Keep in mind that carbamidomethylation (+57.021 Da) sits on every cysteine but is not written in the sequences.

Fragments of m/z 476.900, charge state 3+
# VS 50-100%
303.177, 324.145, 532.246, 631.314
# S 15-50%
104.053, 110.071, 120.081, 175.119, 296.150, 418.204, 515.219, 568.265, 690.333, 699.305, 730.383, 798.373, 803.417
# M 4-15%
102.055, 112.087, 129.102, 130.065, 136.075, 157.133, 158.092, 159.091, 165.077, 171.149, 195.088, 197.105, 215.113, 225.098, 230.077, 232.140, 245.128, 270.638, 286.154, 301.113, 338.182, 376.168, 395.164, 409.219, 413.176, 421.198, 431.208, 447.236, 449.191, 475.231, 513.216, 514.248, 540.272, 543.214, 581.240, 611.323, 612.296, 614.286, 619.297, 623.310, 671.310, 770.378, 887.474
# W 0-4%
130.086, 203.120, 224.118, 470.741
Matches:
1) HWPFMVVNDAGR, probability 99%
Formula: C65H93N19O16S; Theoretical neutral mass: 1427.6768 Da; Explained intensity: 79%; Bonds covered: 10 of 11; Protein match: Heat shock cognate 71 kDa protein (Hspa8, P63017); Position in protein: 89-100; Taxon: Mus musculus; Order not fixed by the main ion series: H1-W2
What each peak is: 104.053 -> imm(M), 110.071 -> imm(H), 112.087 -> imm(R-NH3), 120.081 -> imm(F), 158.092 -> y(1)-NH3, 159.091 -> imm(W), 175.119 -> y(1), 215.113 -> y(2)-NH3, 230.077 -> internal-ND, 232.140 -> y(2), 245.128 -> internal-PF, 286.154 -> y(3)-NH3, 296.150 -> a(2), 301.113 -> internal-NDA, 303.177 -> y(3), 324.145 -> b(2), 376.168 -> internal-PFM, 418.204 -> y(4), 421.198 -> b(3), 431.208 -> internal-WPF, 515.219 -> y(5)-NH3, 532.246 -> y(5), 540.272 -> a(4), 568.265 -> b(4), 614.286 -> y(6)-NH3, 631.314 -> y(6), 671.310 -> a(5), 699.305 -> b(5), 730.383 -> y(7), 770.378 -> a(6), 798.373 -> b(6)

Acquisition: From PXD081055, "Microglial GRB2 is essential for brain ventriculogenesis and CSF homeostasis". The material is from Mus musculus. Sample details: material: whole brain; genotype: microglia-specific Grb2 knockout (Cx3cr1-Cre Grb2 fl/fl); health: hydrocephalus. The sample was digested using trypsin. Mass spectrometer Q Exactive Plus, fragmentation HCD.